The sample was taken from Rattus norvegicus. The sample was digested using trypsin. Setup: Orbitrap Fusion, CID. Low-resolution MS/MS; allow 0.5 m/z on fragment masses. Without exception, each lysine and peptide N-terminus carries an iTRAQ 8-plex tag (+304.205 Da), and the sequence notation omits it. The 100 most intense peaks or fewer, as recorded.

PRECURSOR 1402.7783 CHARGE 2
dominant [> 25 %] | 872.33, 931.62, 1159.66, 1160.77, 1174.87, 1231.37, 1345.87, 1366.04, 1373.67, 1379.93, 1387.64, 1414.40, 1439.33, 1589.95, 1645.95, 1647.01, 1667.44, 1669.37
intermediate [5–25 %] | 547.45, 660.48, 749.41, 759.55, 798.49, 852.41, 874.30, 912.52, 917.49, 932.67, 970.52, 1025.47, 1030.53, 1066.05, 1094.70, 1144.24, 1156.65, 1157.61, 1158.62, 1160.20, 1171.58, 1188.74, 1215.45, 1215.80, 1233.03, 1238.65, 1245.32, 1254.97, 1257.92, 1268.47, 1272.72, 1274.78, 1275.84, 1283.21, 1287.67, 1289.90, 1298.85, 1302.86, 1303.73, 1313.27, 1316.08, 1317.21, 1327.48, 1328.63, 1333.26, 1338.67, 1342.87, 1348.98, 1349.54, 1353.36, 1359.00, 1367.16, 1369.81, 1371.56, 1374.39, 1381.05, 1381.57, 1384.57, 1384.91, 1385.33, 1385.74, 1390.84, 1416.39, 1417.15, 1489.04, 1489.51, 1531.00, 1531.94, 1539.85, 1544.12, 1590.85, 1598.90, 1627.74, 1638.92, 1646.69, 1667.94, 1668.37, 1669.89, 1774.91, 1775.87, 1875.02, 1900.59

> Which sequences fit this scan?
EILVGDVGQTVDDPYTTFVK (prob. 0.98)

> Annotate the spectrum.
547.45 (b2) | 660.48 (b3) | 759.55 (b4) | 798.49 (y4 or b5-H2O) | 931.62 (b6) | 932.67 (b6 iso1) | 1030.53 (b7) | 1159.66 (y7) | 1215.80 (b9) | 1274.78 (y8) | 1275.84 (y8 iso1) | 1298.85 (b10-H2O) | 1531.00 (b12) | 1531.94 (b12 iso1) | 1589.95 (y11) | 1590.85 (y11 iso1) | 1645.95 (b13) | 1774.91 (y13) | 1775.87 (y13 iso1)

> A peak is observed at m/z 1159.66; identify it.
Peak m/z 1159.66 -> y7: the last 7 residues (PYTTFVK), charge 1+.

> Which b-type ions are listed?
b2, b3, b4, b6, b7, b9, b12 and b13.

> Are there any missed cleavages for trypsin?
No, none.

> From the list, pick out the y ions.
y7, y8, y11 and y13.